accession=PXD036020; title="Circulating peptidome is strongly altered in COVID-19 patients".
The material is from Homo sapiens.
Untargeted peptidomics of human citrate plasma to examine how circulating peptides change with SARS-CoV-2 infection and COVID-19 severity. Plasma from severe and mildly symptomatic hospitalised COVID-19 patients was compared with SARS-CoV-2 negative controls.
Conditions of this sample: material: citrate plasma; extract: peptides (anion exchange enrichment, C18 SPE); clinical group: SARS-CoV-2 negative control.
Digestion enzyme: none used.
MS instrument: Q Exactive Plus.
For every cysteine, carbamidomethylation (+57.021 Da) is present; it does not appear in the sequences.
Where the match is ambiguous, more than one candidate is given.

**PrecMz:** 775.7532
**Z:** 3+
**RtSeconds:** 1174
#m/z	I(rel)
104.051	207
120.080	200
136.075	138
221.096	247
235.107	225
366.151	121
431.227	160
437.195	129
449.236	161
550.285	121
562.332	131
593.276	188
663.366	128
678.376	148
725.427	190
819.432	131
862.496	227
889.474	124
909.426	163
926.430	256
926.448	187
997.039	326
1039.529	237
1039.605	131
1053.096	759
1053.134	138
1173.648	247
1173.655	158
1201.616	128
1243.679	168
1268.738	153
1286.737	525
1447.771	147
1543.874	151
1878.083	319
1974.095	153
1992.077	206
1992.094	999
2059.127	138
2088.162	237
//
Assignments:
m/z 221.096: y2
m/z 926.448: y9
m/z 1039.529: y10
m/z 235.107: b2
m/z 449.236: b4
m/z 562.332: b5
m/z 663.366: b6
m/z 862.496: b8
m/z 1173.648: b11
m/z 1286.737: b12
m/z 1878.083: b18
m/z 1992.094: b19
m/z 1053.096: b20 2+
m/z 909.426: y9-NH3
m/z 431.227: b4-H2O
m/z 1268.738: b12-H2O
m/z 1974.095: b19-H2O
m/z 2088.162: b20-NH3
m/z 366.151: HNN internal
m/z 104.051: M immonium
m/z 136.075: Y immonium
Best candidate: YALTLTKAPVDLLGVAHNNLMA - 90%
Modifications: none | Elemental formula: C105H173N27O30S | Precursor mass error: -7.9 ppm | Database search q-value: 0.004 | Source protein: Complement C4-A (C4A, P0C0L4) | Residues: 1198-1219 | Neutral mass: 2324.238 Da | Order taken from the database: Y1-A2, L3-T4, K7-A8, P9-D11, G14-N18, M21-A22